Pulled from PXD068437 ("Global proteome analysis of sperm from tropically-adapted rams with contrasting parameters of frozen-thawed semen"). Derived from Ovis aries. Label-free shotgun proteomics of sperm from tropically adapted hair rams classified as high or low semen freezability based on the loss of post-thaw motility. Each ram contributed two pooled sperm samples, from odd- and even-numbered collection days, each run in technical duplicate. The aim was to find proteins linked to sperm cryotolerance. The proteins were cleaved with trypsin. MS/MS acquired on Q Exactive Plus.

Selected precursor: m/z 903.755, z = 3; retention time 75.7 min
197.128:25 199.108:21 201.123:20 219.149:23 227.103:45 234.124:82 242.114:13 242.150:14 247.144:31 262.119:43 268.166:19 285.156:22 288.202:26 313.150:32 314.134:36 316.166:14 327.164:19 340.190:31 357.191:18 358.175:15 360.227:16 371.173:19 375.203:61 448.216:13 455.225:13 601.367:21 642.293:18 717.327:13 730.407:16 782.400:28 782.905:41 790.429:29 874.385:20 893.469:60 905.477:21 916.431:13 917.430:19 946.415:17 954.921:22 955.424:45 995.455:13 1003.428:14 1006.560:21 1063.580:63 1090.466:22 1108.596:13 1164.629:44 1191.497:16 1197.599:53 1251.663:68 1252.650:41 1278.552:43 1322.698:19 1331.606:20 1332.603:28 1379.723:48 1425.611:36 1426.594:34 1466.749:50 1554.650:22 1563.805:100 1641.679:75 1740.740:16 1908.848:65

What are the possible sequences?
NFLSPELPAVSEFSTSETMGHSADR [almost certain]

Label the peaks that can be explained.
y4 = 448.216 | y6 = 642.293 | y8 = 874.385 | y9 = 1003.428 | y10 = 1090.466 | y11 = 1191.497 | y12 = 1278.552 | y13 = 1425.611 | y14 = 1554.650 | y15 = 1641.679 | y16 = 1740.740 | y18 = 1908.848 | y18^2 = 954.921 | b2 = 262.119 | b3 = 375.203 | y18-NH3^2 = 946.415 | b3-H2O = 357.191 | b3-NH3 = 358.175 | a2 = 234.124 | PAV internal = 268.166 | SPE internal = 314.134 | PEL internal = 340.190 | y18^2 M+1 = 955.424

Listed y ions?
y4, y6, y8, y9, y10, y11, y12, y13, y14, y15, y16 and y18.